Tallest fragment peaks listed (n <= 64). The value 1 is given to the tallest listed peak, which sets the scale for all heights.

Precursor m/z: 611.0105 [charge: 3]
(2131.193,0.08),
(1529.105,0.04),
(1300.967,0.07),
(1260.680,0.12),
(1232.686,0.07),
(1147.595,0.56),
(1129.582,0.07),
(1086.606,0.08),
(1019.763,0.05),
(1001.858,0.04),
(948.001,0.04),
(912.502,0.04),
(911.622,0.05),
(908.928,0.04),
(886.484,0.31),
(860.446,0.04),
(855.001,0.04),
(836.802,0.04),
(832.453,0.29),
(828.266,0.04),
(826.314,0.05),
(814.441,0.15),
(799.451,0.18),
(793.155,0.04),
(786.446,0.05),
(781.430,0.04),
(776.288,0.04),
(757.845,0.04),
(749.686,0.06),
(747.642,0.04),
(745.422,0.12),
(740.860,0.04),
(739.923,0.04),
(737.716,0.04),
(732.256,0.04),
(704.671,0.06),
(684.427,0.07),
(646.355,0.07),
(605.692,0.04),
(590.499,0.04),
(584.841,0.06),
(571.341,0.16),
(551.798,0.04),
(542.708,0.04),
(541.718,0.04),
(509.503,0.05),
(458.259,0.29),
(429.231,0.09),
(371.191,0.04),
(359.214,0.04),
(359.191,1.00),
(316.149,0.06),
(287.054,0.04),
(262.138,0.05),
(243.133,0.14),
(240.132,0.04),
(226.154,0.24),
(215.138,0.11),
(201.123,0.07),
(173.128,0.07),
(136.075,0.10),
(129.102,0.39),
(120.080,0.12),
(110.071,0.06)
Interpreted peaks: 262.138 (y2), 359.191 (y3), 458.259 (y4), 571.341 (y5), 684.427 (y6), 799.451 (y7), 886.484 (y8), 1086.606 (y10), 243.133 (b2), 371.191 (b3), 646.355 (b5), 745.422 (b6), 832.453 (b7), 1147.595 (b10), 1260.680 (b11), 814.441 (b7-18), 1129.582 (b10-18), 215.138 (a2), 1232.686 (a11), 173.128 (internal SI-28), 201.123 (internal SI), 226.154 (internal PK), 316.149 (internal ISD), 429.231 (internal ISDL), 120.080 (imm. F)
Suggested sequence: IEQKFVSISDLLVPKD
Match probability: 99%
Mods: none
Elemental formula: C84H139N19O26
Calculated mass: 1830.0139 Da
Precursor mass error: -2.3 ppm
Matched intensity: 68%
Backbone bonds with an ion: 12 of 15
Protein match: Rab GDP dissociation inhibitor beta (GDI2, P50397)
Position in protein: 376-391
Species: Bos taurus
Precursor neutral mass: 1830.010 Da
Order taken from the database: I1-E2, K4-F5, K15-D16

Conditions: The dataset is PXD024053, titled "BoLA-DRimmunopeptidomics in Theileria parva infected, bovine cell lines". This sample is of Bos taurus origin. The peptides under study were measured in the absence of a protease digestion step.